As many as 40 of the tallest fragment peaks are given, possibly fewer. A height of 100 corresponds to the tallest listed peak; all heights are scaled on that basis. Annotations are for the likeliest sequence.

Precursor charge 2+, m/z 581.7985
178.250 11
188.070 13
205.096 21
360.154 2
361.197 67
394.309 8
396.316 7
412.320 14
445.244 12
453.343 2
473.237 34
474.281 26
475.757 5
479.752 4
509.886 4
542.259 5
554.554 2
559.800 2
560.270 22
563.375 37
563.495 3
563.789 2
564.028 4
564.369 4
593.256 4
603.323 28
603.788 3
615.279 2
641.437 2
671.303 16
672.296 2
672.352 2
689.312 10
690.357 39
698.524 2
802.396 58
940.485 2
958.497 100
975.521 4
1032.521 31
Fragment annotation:
205.096,y1+
361.197,y2+
474.281,y3+
603.323,y4+
690.357,y5+
475.757,y7++
360.154,b3+
473.237,b4+
560.270,b5+
689.312,b6+
802.396,b7+
958.497,b8+
479.752,b8++
542.259,b5-H2O+
671.303,b6-H2O+
940.485,b8-H2O+
445.244,a4+
Assignment: (pyro)-QTFLSEIRW, probability 99%
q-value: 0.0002
Measured neutral mass: 1161.582 Da
Residues the ladder does not order: Q1-T2

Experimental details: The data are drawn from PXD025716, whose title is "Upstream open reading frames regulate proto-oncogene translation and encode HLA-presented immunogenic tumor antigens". The sample was prepared from Homo sapiens. Recorded for this sample: material: CD34-enriched hematopoietic progenitor cells from mobilized blood; clinical group: benign (no hematological malignancy); extract: HLA class I peptides (W6/32 immunoaffinity); method: nano-LC-MS/MS, Orbitrap Fusion Lumos, CID, positive. The analysis was done without digesting the sample with a protease. Fragmentation type: CID.